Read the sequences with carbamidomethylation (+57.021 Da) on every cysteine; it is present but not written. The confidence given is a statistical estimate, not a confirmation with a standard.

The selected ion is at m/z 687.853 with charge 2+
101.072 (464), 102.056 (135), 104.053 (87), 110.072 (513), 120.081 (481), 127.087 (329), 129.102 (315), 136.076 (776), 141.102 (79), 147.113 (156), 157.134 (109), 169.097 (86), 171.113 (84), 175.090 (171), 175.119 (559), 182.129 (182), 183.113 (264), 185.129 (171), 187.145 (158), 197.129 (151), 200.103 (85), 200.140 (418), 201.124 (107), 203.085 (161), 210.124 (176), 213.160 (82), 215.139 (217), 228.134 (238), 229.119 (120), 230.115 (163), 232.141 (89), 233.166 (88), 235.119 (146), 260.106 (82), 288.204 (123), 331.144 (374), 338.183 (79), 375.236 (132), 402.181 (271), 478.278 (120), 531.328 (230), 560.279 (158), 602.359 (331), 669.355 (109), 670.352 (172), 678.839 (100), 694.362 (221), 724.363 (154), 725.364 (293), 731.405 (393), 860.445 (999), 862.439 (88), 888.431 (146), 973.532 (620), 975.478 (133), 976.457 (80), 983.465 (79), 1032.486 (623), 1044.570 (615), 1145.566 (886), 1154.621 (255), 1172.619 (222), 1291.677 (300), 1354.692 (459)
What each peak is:
175.119	y1 +R
375.236	y3 +VT
531.328	y5 +GV
731.405	y7 +AE
860.445	y8 +E
973.532	y9 +L
1044.570	y10 +A
1172.619	y11 +Q
203.085	b2 +AM
331.144	b3 +Q
402.181	b4 +A
1154.621	y11-H2O
175.090	a2
101.072	Imm-Q
102.056	Imm-E
104.053	Imm-M
Call: AMQALEAEGVVTR (prob. 0.45) or AMQALEEAGVVTR (prob. 0.45)
Another sequence also explains some of the peaks.
Precursor neutral mass: 1373.691 Da

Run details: Sampled organism(s): Enterobacter cloacae. Recorded for this sample: strain: ATCC 23355; material: cell lysate; extract: streptavidin enrichment of click-labelled proteins. Proteins were cut into peptides with trypsin. Recorded on Q Exactive Plus. Processing: isotope clusters collapsed and converted to charge 1; other peaks left as measured.